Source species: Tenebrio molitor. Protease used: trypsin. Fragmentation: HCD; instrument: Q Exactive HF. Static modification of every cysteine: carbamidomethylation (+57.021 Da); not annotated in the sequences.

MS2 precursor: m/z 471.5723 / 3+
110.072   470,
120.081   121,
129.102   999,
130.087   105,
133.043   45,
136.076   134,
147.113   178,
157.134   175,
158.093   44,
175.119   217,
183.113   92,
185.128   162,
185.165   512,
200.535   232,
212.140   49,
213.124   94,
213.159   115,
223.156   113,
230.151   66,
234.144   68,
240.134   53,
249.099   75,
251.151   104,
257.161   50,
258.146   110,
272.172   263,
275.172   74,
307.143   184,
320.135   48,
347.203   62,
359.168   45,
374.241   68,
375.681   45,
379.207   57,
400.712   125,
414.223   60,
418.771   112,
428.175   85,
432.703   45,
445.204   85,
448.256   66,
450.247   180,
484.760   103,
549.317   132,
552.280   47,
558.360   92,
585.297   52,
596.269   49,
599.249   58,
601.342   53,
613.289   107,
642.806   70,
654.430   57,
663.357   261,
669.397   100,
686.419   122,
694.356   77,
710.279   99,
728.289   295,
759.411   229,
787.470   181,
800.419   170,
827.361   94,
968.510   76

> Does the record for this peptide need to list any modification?
None to report.

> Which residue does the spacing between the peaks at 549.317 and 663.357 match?
Observed 114.040, residue mass 114.043, matched to asparagine (N).

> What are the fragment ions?
110.072,H immonium
663.357,y6
175.119,y1
450.247,y4
800.419,y7
549.317,y5
400.712,y7^2
120.081,F immonium
613.289,b6
484.760,y9^2
445.204,b4
428.175,b4-17
968.510,y9
642.806,y12^2
379.207,y3
585.297,y11^2
596.269,b6-17
375.681,b7^2
432.703,b8^2
158.093,y1-17

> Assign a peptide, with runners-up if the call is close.
KDSNPAHNVAGFR (99%)

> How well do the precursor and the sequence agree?
Taking 471.5725 as the calculated m/z, the error equals -0.4 ppm.

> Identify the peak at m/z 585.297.
It is y11^2 at m/z 585.297: the last 11 residues (SNPAHNVAGFR), charge 2+.

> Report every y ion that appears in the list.
y1, y3, y4, y5, y6, y7, y9, y11 and y12.

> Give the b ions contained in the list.
b4, b6, b7 and b8.